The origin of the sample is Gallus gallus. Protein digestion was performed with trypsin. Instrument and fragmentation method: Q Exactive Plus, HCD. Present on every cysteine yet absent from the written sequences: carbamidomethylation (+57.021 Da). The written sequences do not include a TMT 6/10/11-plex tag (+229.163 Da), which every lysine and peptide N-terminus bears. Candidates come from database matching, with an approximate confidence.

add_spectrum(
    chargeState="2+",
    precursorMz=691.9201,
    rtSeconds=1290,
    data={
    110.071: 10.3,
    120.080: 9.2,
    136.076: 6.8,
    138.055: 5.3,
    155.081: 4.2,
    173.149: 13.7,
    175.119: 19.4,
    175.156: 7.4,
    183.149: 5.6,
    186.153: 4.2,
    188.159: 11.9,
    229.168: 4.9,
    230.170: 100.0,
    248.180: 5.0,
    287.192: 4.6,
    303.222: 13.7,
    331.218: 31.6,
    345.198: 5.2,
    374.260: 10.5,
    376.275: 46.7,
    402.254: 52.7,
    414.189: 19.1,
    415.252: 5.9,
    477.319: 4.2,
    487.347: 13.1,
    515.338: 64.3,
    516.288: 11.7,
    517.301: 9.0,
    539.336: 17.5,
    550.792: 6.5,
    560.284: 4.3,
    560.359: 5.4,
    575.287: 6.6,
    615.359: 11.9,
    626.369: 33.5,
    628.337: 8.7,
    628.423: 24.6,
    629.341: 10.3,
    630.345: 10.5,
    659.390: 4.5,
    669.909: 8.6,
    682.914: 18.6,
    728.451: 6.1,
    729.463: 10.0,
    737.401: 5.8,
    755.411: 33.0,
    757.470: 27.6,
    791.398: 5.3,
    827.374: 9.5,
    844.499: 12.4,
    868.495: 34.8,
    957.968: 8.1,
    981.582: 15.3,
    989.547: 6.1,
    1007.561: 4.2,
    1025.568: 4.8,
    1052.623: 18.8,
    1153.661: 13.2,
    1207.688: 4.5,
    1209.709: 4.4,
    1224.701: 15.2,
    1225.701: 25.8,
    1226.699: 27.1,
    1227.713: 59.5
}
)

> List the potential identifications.
1. TAIIESYK (prob. 0.99)

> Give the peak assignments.
y1 = 376.275; y2 = 539.336; y3 = 626.369; y4 = 755.411; y5 = 868.495; y6 = 981.582; y7 = 1052.623; b1 = 331.218; b2 = 402.254; b3 = 515.338; b4 = 628.423; b5 = 757.470; b6 = 844.499; b7 = 1007.561; y4-H2O = 737.401; b7-H2O = 989.547; a1 = 303.222; a2 = 374.260; a3 = 487.347; prec-H2O++ = 682.914; Y immonium = 136.076; tag ion = 230.170